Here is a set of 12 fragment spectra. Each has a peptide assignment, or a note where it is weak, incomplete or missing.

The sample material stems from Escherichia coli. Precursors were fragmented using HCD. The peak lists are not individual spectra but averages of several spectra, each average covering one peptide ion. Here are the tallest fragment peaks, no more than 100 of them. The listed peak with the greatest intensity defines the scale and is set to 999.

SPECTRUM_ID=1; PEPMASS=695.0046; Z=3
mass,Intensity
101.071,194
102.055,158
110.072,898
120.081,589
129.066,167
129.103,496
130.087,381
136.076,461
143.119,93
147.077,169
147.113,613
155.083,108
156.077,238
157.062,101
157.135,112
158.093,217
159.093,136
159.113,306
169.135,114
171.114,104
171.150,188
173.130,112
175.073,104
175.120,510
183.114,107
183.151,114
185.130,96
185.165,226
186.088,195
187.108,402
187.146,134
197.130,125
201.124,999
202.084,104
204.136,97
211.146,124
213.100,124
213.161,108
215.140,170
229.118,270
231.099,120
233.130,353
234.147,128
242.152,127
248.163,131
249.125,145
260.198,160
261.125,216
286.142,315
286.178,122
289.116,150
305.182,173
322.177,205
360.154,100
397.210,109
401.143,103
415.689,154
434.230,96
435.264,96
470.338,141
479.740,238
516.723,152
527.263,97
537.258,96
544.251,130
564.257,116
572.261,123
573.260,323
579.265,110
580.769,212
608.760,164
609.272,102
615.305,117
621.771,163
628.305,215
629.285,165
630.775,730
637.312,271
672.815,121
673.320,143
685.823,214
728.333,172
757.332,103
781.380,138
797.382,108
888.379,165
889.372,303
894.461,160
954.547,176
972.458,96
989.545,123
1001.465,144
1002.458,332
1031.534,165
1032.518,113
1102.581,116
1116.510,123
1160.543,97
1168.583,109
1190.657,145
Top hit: SSNALQQWHHLFEAEGTK
How sure: near certain
Modified residues: none; From protein: Iron-sulfur cluster assembly protein SufD (sufD, P77689); Residues: 7-24; Organism: Escherichia coli
Annotation: immonium H = 110.072, y1+ = 147.113, immonium F = 120.081, y1-H2O+ = 129.103, y1-NH3+ = 130.087, a3+ = 261.125, immonium Q = 101.071, y3+ = 305.182, a2+ = 147.077, y9+ = 1031.534, y8+ = 894.461, immonium E = 102.055, b3+ = 289.116, y7+ = 781.380, immonium W = 159.093, y2+ = 248.163, y10+ = 1168.583, y13-NH3++ = 797.382, b2+ = 175.073, b2-H2O+ = 157.062, b4+ = 360.154, HLFE internal = 527.263, y4+ = 434.230

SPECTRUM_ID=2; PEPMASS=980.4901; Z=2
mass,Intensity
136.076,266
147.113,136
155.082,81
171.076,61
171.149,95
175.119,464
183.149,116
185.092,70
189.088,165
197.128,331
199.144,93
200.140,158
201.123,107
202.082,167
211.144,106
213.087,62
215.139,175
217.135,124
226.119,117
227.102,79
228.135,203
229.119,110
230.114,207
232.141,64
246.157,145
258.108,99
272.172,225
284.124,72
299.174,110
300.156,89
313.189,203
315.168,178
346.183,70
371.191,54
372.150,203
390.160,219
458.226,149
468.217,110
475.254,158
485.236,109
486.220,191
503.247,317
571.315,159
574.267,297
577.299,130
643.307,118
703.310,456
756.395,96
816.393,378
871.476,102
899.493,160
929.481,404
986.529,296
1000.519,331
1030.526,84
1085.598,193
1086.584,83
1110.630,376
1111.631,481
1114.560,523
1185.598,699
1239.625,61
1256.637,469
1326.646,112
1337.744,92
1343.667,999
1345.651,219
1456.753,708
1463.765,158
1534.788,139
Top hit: STSN(deam)ILSAANALIENNNGR
How sure: near certain
Modified residues: deamidation on N4; From protein: DNA helicase II (uvrD, P03018); Residues: 285-303; Organism: Escherichia coli
Annotation: y13+ = 1343.667, y14+ = 1456.753, y11+ = 1185.598, y10+ = 1114.560, y12+ = 1256.637, y1+ = 175.119, y6+ = 703.310, y8+ = 929.481, y7+ = 816.393, y9+ = 1000.519, y5+ = 574.267, SAA internal = 230.114, b5-H2O+ = 486.220, b2+ = 189.088, y13-NH3+ = 1326.646, N(deam)I internal = 229.119, NAL internal = 299.174, LS internal = 201.123, b3-H2O+ = 258.108, y3+ = 346.183, y2+ = 232.141, b2-H2O+ = 171.076

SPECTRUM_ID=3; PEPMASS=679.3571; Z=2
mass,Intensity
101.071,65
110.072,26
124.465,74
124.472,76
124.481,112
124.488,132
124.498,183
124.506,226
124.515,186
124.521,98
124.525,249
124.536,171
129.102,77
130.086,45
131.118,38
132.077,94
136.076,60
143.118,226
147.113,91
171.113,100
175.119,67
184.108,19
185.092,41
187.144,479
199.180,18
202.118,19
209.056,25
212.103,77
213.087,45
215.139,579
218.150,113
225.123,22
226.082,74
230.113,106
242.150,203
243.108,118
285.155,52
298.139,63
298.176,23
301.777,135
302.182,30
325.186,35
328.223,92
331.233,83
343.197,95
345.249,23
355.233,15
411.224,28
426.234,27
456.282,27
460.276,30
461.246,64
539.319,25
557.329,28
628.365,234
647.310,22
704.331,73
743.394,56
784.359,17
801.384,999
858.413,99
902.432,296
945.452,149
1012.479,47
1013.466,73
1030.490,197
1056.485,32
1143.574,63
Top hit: TLIQTPGGESGAAR
How sure: near certain
Modified residues: none; From protein: Molybdenum transport system permease protein ModB (modB, P0AF01); Residues: 187-200; Organism: Escherichia coli
Annotation: y9+ = 801.384, b2+ = 215.139, a2+ = 187.144, y10+ = 902.432, IQ internal = 242.150, y11+ = 1030.490, QT internal = 230.113, IQT internal = 343.197, b3+ = 328.223, PGG internal = 212.103, y11-NH3+ = 1013.466, y8+ = 704.331, y1+ = 175.119, immonium Q = 101.071, y5+ = 461.246, y12+ = 1143.574, y11-H2O+ = 1012.479, IQT-H2O internal = 325.186, b5+ = 557.329, b4+ = 456.282, b5-H2O+ = 539.319, y7+ = 647.310, QT-CO internal = 202.118, y9-NH3+ = 784.359, LIQ internal = 355.233

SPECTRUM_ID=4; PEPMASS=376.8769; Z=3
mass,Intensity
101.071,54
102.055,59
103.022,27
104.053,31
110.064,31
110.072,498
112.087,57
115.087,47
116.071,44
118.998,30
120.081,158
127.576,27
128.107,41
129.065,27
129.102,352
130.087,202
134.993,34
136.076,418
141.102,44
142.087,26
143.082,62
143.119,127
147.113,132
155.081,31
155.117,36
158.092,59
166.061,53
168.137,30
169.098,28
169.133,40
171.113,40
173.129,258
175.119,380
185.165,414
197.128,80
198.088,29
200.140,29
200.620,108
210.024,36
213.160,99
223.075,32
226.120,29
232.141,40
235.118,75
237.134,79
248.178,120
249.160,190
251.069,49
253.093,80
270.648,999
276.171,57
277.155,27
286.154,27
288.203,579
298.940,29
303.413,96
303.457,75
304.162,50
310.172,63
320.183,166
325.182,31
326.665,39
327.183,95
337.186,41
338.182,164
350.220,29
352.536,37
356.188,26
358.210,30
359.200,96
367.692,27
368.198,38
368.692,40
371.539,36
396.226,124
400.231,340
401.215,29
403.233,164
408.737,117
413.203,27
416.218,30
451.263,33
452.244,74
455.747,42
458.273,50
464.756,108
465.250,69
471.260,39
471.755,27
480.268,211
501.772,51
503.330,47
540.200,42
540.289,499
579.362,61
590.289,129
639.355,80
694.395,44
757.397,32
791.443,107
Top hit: TVHPDKIYR
How sure: near certain
Modified residues: none
Annotation: immonium H = 110.072, immonium Y = 136.076, y1+ = 175.119, a2+ = 173.129, b3+ = 338.182, b7++ = 396.226, y7++ = 464.756, b7+ = 791.443, y7++ isotope = 465.250, y7+++ = 310.172, y4+ = 579.362, y1-NH3+ = 158.092, immonium R-NH3 = 112.087, y5+ = 694.395, y7-H2O++ = 455.747, y3+ = 451.263

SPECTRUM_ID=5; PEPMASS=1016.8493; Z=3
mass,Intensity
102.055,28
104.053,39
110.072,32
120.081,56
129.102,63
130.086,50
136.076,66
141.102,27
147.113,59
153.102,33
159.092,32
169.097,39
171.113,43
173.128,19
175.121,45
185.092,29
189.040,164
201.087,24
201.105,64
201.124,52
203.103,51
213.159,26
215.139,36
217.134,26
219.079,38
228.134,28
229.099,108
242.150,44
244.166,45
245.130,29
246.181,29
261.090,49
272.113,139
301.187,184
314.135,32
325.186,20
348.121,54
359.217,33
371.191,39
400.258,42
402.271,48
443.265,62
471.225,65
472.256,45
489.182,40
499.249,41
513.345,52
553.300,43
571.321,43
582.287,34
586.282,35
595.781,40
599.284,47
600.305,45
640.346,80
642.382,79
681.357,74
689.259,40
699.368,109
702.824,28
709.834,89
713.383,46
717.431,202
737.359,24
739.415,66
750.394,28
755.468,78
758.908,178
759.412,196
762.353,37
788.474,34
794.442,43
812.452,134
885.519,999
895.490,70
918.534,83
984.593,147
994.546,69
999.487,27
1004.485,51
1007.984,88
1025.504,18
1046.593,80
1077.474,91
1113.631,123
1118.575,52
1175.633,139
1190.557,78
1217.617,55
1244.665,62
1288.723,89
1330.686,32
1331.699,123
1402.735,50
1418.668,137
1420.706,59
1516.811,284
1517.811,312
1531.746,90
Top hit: TTEEN(deam)SKSEALLDIPMLEQYLELVGPK
How sure: toss-up
Other candidates: TTEENSKSEALLDIPMLEQ(deam)YLELVGPK [toss-up]
The peaks do not settle the modification site.
From protein: Aerobic respiration control sensor protein ArcB (arcB, P0AEC3); Residues: 654-680; Organism: Escherichia coli
Annotation (top candidate): y13+ isotope = 1517.811, y13+ = 1516.811, y13++ isotope = 759.412, y3+ = 301.187, y13++ = 758.908, y10+ = 1175.633, y11+ = 1288.723, y8+ = 918.534, y9+ = 1046.593, y6+ = 642.382, y7+ = 755.468, immonium Y = 136.076, PMLE internal = 471.225, y1-H2O+ = 129.102, y1+ = 147.113, y5+ = 513.345, b2+ = 203.103, y12-NH3+ = 1402.735, y1-NH3+ = 130.086, PMLEQ internal = 599.284, y2+ = 244.166, y4+ = 400.258, immonium M = 104.053, LEQ internal = 371.191, PMLEQY internal = 762.353, b3-H2O+ = 314.135, b2-H2O+ = 185.092, immonium E = 102.055, y13-NH3++ = 750.394

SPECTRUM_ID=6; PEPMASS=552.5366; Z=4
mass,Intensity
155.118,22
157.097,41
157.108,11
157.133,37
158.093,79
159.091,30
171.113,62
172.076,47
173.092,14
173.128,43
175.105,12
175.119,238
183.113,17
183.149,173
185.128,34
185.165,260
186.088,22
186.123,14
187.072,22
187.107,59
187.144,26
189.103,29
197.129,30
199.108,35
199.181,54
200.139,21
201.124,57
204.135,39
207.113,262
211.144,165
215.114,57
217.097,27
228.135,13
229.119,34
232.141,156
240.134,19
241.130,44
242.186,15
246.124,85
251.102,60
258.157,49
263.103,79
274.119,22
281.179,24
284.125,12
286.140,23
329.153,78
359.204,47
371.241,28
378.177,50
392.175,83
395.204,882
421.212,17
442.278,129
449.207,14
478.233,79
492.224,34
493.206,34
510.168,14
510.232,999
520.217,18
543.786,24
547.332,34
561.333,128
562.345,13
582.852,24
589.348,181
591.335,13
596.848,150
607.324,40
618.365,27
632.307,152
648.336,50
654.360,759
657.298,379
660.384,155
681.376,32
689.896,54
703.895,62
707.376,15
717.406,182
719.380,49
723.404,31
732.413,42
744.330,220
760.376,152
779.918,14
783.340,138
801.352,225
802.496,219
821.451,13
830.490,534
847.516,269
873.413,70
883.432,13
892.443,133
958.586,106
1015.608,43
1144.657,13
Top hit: TRLAFAGLKYADVGSFDYGR
How sure: near certain
Modified residues: none; From protein: Outer membrane porin F (ompF, P02931); Residues: 103-122; Organism: Escherichia coli
Annotation: y4+ = 510.232, y3+ = 395.204, b12++ = 654.360, b8+ = 830.490, y5+ = 657.298, y1+ = 175.119, y7+ = 801.352, y6+ = 744.330, a8+ = 802.496, b7+ = 717.406, b5+ = 589.348, y2+ = 232.141, b6+ = 660.384, b11++ = 596.848, y7-H2O+ = 783.340, b4+ = 442.278, b10++ = 561.333, b9+ = 958.586, y7-H2O++ = 392.175, FD internal = 263.103, y1-NH3+ = 158.093, KYAD internal = 478.233, y5++ = 329.153, GL internal = 171.113, b13++ = 703.895, y2-NH3+ = 215.114, y3-NH3+ = 378.177, b2+ = 258.157, b7++ = 359.204, b2-NH3+ = 241.130, VG internal = 157.097, LA-CO internal = 157.133, y4-H2O+ = 492.224, y4-NH3+ = 493.206, LA internal = 185.128, b14-H2O++ = 723.404, b3+ = 371.241, ADV internal = 286.140, AD internal = 187.072, LK internal = 242.186, b3++ = 186.123, YADV internal = 449.207, y16++ = 883.432, y1-H2O+ = 157.108

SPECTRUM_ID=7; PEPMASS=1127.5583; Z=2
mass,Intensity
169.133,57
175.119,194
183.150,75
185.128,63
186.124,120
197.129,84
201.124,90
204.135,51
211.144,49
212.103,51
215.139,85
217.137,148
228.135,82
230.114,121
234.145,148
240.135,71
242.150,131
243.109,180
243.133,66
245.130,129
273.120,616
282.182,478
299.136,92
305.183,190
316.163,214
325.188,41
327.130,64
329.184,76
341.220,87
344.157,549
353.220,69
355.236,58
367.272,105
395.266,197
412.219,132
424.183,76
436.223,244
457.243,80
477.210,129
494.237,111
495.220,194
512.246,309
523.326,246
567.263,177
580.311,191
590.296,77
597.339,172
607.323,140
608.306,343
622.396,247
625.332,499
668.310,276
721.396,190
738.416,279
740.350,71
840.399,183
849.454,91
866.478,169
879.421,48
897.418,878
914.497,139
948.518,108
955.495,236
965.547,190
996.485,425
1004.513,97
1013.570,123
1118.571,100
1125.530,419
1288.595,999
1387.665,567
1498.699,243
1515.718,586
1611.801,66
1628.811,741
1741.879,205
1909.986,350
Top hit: TGN(deam)APAILQVYEVGTATMMASK
How sure: very likely
Other candidates: TGNAPAILQ(deam)VYEVGTATMMASK [long shot]
The peaks do not settle the modification site.
Modified residues: deamidation on N3; From protein: sn-glycerol-3-phosphate-binding periplasmic protein UgpB (ugpB, P0AG80); Residues: 78-99; Organism: Escherichia coli
Annotation (top candidate): y12+ = 1288.595, y9+ = 897.418, y15+ = 1628.811, y13+ = 1387.665, PAI internal = 282.182, y10+ = 996.485, y11+ = 1125.530, y18+ = 1909.986, b7-H2O+ = 608.306, y6+ = 668.310, PAILQV internal = 622.396, PAILQ internal = 523.326, y4+ = 436.223, y18++ = 955.495, y16+ = 1741.879, PAIL internal = 395.266, b6-H2O+ = 495.220, y3+ = 305.183, b8-H2O+ = 721.396, y8+ = 840.399, y5+ = 567.263, y2+ = 234.145, LQ internal = 242.150, GTA internal = 230.114, b10-H2O+ = 948.518, b9-H2O+ = 849.454, LQV internal = 341.220, QV internal = 228.135, VGTA internal = 329.184, b5-H2O+ = 424.183, APA internal = 240.135, APAI internal = 353.220, b4-H2O+ = 327.130, AI internal = 185.128, ILQ internal = 355.236, GTA-H2O internal = 212.103

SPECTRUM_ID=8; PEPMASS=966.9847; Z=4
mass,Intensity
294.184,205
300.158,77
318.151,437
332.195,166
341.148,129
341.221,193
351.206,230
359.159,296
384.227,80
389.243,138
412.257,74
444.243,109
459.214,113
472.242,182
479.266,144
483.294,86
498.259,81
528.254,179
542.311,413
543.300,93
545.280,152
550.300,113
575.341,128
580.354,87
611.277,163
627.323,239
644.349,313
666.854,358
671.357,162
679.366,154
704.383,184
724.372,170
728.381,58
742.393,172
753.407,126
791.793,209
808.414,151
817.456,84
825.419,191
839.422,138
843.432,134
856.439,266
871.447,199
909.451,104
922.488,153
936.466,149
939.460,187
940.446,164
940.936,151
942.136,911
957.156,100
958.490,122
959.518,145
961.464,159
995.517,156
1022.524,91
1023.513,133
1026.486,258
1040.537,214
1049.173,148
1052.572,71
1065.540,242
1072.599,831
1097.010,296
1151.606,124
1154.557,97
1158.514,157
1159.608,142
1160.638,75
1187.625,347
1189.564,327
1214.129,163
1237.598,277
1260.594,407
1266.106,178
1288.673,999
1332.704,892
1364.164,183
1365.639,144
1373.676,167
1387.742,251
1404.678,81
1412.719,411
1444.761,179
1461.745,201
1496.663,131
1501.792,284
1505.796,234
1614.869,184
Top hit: TATSENGAQAISDYLGANGKGLMLNVTDPASIESVLEK
How sure: very likely
Modified residues: none; From protein: 3-oxoacyl-[acyl-carrier-protein] reductase FabG (fabG, P0AEK2); Residues: 35-72; Organism: Escherichia coli
Annotation: y12+ = 1288.673, y10+ = 1072.599, y11+ = 1187.625, y14+ = 1501.792, b11-H2O+ = 1026.486, y13+ = 1387.742, y15+ = 1614.869, y6+ = 704.383, y14-H2O++ = 742.393, y9-H2O++ = 479.266, y3+ = 389.243, y5+ = 575.341, y18++ = 958.490, y8-NH3++ = 444.243, y7+ = 817.456, PASIE internal = 498.259, AQAI internal = 384.227

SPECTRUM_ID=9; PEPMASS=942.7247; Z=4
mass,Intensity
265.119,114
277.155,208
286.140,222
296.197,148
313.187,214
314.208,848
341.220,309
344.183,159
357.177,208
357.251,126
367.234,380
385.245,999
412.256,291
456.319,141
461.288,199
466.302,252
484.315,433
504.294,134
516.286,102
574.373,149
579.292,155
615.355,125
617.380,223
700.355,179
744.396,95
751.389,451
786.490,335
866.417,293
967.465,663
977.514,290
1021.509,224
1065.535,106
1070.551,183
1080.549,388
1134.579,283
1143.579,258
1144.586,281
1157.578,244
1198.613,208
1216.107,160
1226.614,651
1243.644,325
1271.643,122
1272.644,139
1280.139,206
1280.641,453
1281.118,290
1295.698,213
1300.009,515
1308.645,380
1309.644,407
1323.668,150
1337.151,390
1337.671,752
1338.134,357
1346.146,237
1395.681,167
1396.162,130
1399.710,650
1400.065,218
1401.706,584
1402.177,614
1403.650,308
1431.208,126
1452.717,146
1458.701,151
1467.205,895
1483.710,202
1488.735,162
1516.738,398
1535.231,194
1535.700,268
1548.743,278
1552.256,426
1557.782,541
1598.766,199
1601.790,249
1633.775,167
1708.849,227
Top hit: TLVAVMENYQQADGRIEVPEVLRPYMNGLEYIG
How sure: toss-up
Annotation: b4+ = 385.245, b3+ = 314.208, b5+ = 484.315, b4-H2O+ = 367.234, y20-NH3++ = 1144.586, b5-H2O+ = 466.302, b30++ = 1708.849, b9+ = 1021.509, y28-H2O++ = 1633.775, b3-H2O+ = 296.197, a5+ = 456.319, a4+ = 357.251, b6+ = 615.355, b7+ = 744.396

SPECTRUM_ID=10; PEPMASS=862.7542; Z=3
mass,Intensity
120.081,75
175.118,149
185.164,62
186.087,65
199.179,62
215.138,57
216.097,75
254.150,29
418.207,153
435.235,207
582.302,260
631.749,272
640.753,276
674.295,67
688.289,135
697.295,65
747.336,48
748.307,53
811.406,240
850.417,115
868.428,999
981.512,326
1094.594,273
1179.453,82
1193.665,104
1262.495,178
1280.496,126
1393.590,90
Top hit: SSGFHTMMNADTLVLLGTQFPYR
How sure: near certain
Modified residues: none; From protein: Pyruvate dehydrogenase [ubiquinone] (poxB, P07003); Residues: 257-279; Organism: Escherichia coli
Annotation: y7+ = 868.428, y8+ = 981.512, b12++ = 640.753, y9+ = 1094.594, b12-H2O++ = 631.749, y4+ = 582.302, y6+ = 811.406, y3+ = 435.235, b12-H2O+ = 1262.495, y3-NH3+ = 418.207, y1+ = 175.118, b13-H2O++ = 688.289, b12+ = 1280.496, y7-H2O+ = 850.417, y10+ = 1193.665, b13+ = 1393.590, b11+ = 1179.453, immonium F = 120.081, NA internal = 186.087, b13++ = 697.295, TL internal = 215.138, b7+ = 748.307

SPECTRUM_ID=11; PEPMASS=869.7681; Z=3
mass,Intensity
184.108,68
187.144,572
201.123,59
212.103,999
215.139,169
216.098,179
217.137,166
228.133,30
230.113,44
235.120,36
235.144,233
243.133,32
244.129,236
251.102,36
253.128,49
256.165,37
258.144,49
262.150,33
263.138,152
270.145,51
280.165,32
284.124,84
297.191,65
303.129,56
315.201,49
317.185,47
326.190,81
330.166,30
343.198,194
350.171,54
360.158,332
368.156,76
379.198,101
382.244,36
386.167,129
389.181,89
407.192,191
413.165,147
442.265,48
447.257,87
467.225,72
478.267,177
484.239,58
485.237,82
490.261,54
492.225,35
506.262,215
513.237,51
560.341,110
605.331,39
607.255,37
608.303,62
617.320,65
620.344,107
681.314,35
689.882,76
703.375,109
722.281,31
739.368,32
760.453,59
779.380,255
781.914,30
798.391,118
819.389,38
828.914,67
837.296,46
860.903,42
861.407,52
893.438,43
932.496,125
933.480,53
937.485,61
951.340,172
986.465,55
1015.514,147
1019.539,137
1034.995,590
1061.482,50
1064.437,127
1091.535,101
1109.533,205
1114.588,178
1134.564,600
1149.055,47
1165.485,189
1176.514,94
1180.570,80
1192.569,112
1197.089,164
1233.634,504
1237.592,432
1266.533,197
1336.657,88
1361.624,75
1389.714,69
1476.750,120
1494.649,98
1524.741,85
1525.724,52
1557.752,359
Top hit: TIPNLPADEVPVGKDENDNVEVSR
How sure: near certain
Modified residues: none; From protein: Serine--tRNA ligase (serS, P0A8L1); Residues: 102-125; Organism: Escherichia coli
Annotation: y19++ = 1034.995, a2+ = 187.144, y14+ = 1557.752, y14++ = 779.380, b2+ = 215.139, y22++ = 1197.089, PADE internal = 413.165, y22+++ = 798.391, y6+ = 703.375, y20++ = 1091.535, y10+ = 1176.514, PAD internal = 284.124, y12+ = 1361.624, y15++ = 828.914, PNLPAD internal = 608.303, y18++ = 986.465, y4+ = 490.261, y9+ = 1061.482, y16++ = 893.438, PVGK internal = 382.244, y12++ = 681.314, y2+ = 262.150

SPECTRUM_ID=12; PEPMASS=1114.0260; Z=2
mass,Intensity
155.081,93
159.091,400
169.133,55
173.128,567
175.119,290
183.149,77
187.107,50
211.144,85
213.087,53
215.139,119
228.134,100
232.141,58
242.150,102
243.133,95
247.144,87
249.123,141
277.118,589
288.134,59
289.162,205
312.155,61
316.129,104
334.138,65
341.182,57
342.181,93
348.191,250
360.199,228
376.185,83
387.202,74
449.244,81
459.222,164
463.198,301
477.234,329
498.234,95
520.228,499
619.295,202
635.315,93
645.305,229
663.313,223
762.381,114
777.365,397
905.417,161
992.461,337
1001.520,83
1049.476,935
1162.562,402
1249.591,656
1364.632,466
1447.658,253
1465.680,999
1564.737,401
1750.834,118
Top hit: TVFEWVTN(deam)SLGSQGTVC(cam)AGGR
How sure: near certain
Modified residues: deamidation on N8 and carbamidomethylation on C17; From protein: Histidine--tRNA ligase (hisS, P60906); Residues: 267-287; Organism: Escherichia coli
Annotation: y15+ = 1465.680, y11+ = 1049.476, y13+ = 1249.591, FE internal = 277.118, a2+ = 173.128, y5+ = 520.228, y14+ = 1364.632, y12+ = 1162.562, y16+ = 1564.737, immonium W = 159.091, y8+ = 777.365, y10+ = 992.461, b4+ = 477.234, FEW internal = 463.198, y1+ = 175.119, y15-H2O+ = 1447.658, b3+ = 348.191, b5-H2O+ = 645.305, y4+ = 360.199, b5+ = 663.313, y3+ = 289.162, y6+ = 619.295, b4-H2O+ = 459.222, y9+ = 905.417, FE-CO internal = 249.123, b6+ = 762.381, EW internal = 316.129, a5+ = 635.315, VF internal = 247.144, VFE internal = 376.185, a4+ = 449.244, WVT internal = 387.202, EW-CO internal = 288.134, y2+ = 232.141